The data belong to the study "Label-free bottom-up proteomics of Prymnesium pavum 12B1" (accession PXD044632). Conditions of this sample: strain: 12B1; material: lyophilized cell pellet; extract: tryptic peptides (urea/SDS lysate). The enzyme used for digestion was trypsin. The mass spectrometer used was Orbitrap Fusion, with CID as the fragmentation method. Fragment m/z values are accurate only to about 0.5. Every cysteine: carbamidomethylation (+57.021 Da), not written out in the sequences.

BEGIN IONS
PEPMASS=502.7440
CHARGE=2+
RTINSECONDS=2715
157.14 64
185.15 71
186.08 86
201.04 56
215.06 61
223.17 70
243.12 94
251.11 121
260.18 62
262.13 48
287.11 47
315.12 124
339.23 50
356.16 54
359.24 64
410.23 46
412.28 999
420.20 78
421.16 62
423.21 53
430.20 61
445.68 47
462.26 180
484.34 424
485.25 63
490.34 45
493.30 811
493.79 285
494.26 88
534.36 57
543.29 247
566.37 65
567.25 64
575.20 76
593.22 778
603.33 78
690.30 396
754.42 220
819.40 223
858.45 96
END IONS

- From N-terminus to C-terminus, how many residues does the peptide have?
  Its length is 10 residues.

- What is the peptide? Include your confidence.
  GGAEFMPPAK (0.99)

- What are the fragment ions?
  {"412.28": "y4", "543.29": "y5", "819.40": "y7", "410.23": "y7++", "445.68": "y8++", "186.08": "b3", "462.26": "b5", "593.22": "b6", "858.45": "b9", "201.04": "y2-NH3", "575.20": "b6-H2O", "287.11": "a4", "315.12": "b4 or y3", "690.30": "y6 or b7", "493.30": "precursor-H2O++"}

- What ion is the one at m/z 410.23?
  The peak at m/z 410.23 comes from y7++, that is, the last 7 residues (EFMPPAK), charge 2+.

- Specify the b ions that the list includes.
  b3, b5, b6 and b9.

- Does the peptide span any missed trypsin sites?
  No missed cleavages.